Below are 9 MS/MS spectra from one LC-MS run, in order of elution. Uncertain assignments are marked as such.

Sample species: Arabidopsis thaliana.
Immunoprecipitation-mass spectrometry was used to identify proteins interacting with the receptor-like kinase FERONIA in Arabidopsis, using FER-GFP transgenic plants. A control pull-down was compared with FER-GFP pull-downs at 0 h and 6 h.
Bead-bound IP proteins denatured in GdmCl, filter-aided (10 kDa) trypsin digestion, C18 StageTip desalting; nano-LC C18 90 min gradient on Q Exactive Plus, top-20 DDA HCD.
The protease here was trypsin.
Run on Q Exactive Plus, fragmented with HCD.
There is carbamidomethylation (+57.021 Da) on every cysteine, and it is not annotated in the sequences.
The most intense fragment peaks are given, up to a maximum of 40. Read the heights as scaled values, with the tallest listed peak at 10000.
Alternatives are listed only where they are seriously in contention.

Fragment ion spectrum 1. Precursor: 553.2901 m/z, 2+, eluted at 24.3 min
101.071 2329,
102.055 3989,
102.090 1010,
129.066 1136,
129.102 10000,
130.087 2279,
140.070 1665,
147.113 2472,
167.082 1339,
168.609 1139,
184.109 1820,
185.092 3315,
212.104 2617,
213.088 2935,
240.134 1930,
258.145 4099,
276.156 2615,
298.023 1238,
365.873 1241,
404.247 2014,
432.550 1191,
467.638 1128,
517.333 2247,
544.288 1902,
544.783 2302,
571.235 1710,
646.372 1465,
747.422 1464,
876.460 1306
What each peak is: y1 +K (147.113) | y2 +E (276.156) | y3 +K (404.247) | y4 +L (517.333) | y5 +E (646.372) | y6 +T (747.422) | y7 +E (876.460) | y1-18 (129.102) | y1-17 (130.087) | y2-18 (258.145) | b2-18 (212.104) | b2-17 (213.088) | b5-18 (571.235) | a1 (101.071) | prec-18^2 (544.288) | prec-17^2 (544.783) | immonium E (102.055)
Peptide candidates: {"QTETELKEK": "high"}
Formula: C46H80N12O19 | Measured neutral mass: 1104.566 Da | Peptide ends: one end was not made by the enzyme | Residues whose order the peaks leave open: Q1-T2

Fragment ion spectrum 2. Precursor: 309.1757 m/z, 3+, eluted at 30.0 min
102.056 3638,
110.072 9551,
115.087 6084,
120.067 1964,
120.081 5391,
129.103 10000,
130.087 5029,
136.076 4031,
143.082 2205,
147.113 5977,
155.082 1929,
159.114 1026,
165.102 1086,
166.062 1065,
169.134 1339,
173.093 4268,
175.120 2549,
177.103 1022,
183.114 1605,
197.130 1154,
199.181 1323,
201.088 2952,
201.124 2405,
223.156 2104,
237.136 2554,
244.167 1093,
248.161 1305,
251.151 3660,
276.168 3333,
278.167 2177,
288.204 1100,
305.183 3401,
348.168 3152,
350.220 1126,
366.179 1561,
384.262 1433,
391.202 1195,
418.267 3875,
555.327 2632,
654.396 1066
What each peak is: y1 +K (147.113) | y2 +T (248.161) | y3 +G (305.183) | y4 +L (418.267) | y5 +H (555.327) | y5^2 (278.167) | y6 +V (654.396) | b2 +AA (143.082) | y1-18 (129.103) | y1-17 (130.087) | y4-17^2 (201.124) | a2 (115.087) | int EVH-18 (348.168) | int VHL (350.220) | int EVH (366.179) | immonium E (102.056) | immonium H (110.072)
Peptide candidates: {"AAEVHLGTK": "high"}
Formula: C40H68N12O13 | Measured neutral mass: 924.505 Da | Peptide ends: one end was not made by the enzyme | Residues whose order the peaks leave open: none

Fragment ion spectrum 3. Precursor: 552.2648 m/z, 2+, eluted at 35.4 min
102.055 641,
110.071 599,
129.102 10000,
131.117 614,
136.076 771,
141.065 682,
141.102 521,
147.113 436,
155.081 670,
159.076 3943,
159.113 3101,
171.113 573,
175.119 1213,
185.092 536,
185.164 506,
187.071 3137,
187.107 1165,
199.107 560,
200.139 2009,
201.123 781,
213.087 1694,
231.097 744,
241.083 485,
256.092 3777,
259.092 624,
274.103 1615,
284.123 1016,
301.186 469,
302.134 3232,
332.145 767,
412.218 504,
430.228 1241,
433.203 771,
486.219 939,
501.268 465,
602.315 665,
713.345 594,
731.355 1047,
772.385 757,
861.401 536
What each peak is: y3 +PTD (332.145) | y5 +PG (486.219) | b8 (772.385) | b2-17 (199.107)
Peptide candidates: {"KSDSLSPGPTD": "low"}
Measured neutral mass: 1102.515 Da

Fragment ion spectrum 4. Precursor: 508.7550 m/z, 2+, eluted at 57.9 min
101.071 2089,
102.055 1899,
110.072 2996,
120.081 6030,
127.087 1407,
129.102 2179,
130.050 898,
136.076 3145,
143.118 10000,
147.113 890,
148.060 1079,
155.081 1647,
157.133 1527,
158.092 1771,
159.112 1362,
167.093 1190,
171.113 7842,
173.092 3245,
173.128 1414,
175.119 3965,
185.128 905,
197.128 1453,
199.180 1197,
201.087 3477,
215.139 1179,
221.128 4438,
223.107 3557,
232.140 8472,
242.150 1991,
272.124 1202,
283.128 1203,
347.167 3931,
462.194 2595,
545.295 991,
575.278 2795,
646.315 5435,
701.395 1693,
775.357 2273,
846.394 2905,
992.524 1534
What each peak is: y1 +R (175.119) | y2 +G (232.140) | y3 +D (347.167) | y4 +D (462.194) | y5 +I (575.278) | y6 +A (646.315) | y7 +E (775.357) | y8 +A (846.394) | b2 +GL (171.113) | b3 +A (242.150) | y1-17 (158.092) | a2 (143.118) | int LA-28 (157.133) | int AE-28 (173.092) | int LA (185.128) | int AE (201.087) | int AEA (272.124) | immonium E (102.055)
Peptide candidates: {"GLAEAIDDGR": "high"}
Formula: C41H69N13O17 | Organism: Arabidopsis thaliana | Measured neutral mass: 1015.495 Da | Peptide ends: one end was not made by the enzyme | Residues whose order the peaks leave open: G1-L2

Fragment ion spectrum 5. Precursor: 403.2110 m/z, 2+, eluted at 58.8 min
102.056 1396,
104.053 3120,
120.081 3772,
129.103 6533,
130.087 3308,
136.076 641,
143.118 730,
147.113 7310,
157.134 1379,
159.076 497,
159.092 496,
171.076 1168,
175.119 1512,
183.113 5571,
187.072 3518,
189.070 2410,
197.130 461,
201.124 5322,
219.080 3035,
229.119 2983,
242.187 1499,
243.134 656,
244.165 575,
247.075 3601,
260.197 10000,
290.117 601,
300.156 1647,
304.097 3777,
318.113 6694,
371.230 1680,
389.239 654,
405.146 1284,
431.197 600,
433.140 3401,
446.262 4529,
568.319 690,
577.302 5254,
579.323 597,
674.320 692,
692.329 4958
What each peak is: y1 +K (147.113) | y2 +L (260.197) | y3 +E (389.239) | y4 +G (446.262) | y5 +M (577.302) | y6 +D (692.329) | b2 +LD (229.119) | y1-18 (129.103) | y1-17 (130.087) | y2-18 (242.187) | y3-18 (371.230) | y6-18 (674.320) | a2 (201.124) | int GE-28 (159.076) | int GE (187.072) | int MG (189.070) | int DM-28 (219.080) | int EL (243.134) | int DM (247.075) | int GEL (300.156) | int DMG (304.097) | int MGE (318.113) | int MGEL (431.197) | int DMGE (433.140) | immonium E (102.056) | immonium M (104.053)
Peptide candidates: {"LDMGELK": "high"}
Formula: C34H60N8O12S | Organism: Arabidopsis thaliana | Measured neutral mass: 804.407 Da | Peptide ends: one end was not made by the enzyme | Residues whose order the peaks leave open: none

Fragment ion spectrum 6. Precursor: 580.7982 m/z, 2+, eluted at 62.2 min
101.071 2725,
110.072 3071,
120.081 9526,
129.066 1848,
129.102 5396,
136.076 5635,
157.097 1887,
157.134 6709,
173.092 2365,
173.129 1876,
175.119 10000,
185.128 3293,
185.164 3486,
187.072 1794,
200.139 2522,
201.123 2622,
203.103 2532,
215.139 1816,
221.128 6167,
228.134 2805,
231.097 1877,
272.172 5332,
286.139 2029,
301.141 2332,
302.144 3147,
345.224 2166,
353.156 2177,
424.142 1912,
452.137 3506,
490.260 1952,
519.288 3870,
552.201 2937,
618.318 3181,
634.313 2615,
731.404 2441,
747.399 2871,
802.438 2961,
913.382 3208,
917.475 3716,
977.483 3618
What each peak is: y1 +R (175.119) | y4 +ISD (490.260) | y5 +Q (618.318) | y6 +L (731.404) | y7 +A (802.438) | y8 +D (917.475) | immonium Q (101.071)
Peptide candidates: {"SGVDALQISDR": "high"}
Formula: C47H81N15O19 | Organism: Arabidopsis thaliana | Measured neutral mass: 1159.582 Da | Peptide ends: one end was not made by the enzyme | Residues whose order the peaks leave open: S1-V3, I8-D10

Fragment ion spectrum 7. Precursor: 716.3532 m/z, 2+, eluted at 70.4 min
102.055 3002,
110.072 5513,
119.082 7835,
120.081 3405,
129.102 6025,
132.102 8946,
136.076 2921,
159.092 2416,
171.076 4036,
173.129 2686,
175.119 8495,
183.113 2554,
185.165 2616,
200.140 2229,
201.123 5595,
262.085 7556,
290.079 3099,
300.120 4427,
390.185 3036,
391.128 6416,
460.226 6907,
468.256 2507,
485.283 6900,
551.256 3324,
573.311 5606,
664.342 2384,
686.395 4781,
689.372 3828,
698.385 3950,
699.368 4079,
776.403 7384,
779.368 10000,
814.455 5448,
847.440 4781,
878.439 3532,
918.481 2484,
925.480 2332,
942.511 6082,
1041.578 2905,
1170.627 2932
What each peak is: y1 +R (175.119) | y4 +GNN (460.226) | y5 +L (573.311) | y6 +L (686.395) | y7 +Q (814.455) | y8 +Q (942.511) | y9 +V (1041.578) | y10 +E (1170.627) | b2 +TC (262.085) | b3 +E (391.128) | y8-17 (925.480) | immonium E (102.055)
Peptide candidates: {"TCEVQQLLGNNR": "high"}
Formula: C57H98N20O21S | Organism: Arabidopsis thaliana | Measured neutral mass: 1430.692 Da | Peptide ends: one end was not made by the enzyme | Residues whose order the peaks leave open: T1-C2, G9-N11

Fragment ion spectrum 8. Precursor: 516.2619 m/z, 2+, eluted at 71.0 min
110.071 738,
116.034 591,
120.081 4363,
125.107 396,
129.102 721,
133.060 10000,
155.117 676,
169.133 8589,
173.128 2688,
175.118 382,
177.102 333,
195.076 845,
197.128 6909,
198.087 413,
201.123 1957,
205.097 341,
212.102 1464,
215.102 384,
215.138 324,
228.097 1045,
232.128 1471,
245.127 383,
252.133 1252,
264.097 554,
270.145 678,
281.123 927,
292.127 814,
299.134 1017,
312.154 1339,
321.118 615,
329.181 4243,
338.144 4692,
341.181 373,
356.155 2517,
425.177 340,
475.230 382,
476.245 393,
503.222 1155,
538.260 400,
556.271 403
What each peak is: none made
Peptide candidates: unassigned
Measured neutral mass: 1030.509 Da

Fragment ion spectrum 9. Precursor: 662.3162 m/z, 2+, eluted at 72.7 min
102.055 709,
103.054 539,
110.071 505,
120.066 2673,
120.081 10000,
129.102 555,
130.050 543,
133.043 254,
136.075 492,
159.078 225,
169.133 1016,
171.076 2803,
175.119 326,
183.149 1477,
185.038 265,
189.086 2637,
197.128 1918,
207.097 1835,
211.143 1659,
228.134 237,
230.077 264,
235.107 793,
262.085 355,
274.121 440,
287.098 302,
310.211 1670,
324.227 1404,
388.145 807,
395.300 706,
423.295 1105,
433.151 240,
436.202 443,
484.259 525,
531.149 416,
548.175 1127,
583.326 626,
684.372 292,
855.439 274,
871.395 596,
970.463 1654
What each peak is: y1 +T (120.066) | y2 +S (207.097) | b2 +VP (197.128) | b3 +I (310.211) | b4 +I (423.295) | b5 +C (583.326) | b6 +T (684.372) | b8 +GN (855.439) | b9 +D (970.463) | y1-18 (102.055) | y2-18 (189.086) | a2 (169.133) | a4 (395.300) | int TG (159.078) | int PI-28 (183.149) | int PI (211.143) | int ND (230.077) | int FS (235.107) | int CT (262.085) | int IC (274.121) | int GND (287.098) | int PII (324.227) | int TGND (388.145) | int CTGN (433.151) | int PIIC (484.259) | immonium F (120.081) | immonium C(cam) (133.043)
Peptide candidates: {"VPIICTGNDFST": "high"}
Formula: C57H90N14O20S | Measured neutral mass: 1322.618 Da | Peptide ends: one end was not made by the enzyme | Residues whose order the peaks leave open: V1-P2, G7-N8